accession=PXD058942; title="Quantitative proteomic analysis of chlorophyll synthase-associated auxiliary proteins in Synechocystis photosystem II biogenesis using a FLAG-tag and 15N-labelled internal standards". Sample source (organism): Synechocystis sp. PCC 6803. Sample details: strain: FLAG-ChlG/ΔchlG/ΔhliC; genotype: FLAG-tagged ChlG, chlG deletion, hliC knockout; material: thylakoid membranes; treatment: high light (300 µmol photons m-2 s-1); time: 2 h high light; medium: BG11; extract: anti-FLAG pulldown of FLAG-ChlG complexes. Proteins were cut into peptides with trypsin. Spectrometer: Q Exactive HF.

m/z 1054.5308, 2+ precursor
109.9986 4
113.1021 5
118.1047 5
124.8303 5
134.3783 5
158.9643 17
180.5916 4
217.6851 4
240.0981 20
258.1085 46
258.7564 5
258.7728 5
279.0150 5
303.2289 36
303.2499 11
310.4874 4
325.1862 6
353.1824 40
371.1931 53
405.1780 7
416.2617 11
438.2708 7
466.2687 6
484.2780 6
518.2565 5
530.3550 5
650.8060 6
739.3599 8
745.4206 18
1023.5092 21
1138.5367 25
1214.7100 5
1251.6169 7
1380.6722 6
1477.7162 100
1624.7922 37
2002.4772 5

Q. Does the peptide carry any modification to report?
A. No modifications to list.

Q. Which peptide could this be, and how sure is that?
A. EQLIFPEIDYDTIDQIR (prob. 99%)

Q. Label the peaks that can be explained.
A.
416.26  y3
745.42  y6
1023.51  y8
1138.54  y9
1251.62  y10
1380.67  y11
1477.72  y12
739.36  y12++
1624.79  y13
258.11  b2
371.19  b3
484.28  b4
240.10  b2-H2O
353.18  b3-H2O
466.27  b4-H2O

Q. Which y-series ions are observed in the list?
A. y3, y6, y8, y9, y10, y11, y12 and y13.

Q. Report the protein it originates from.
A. Large ribosomal subunit protein uL5 (rplE, P73308), residues 135 to 151.

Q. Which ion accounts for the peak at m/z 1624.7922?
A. The peak at m/z 1624.7922 is the ion y13, which here means the last 13 residues (FPEIDYDTIDQIR), charge 1+.

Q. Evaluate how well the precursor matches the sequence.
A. m/z calculated: 1054.5310. Resulting error: -0.1 ppm.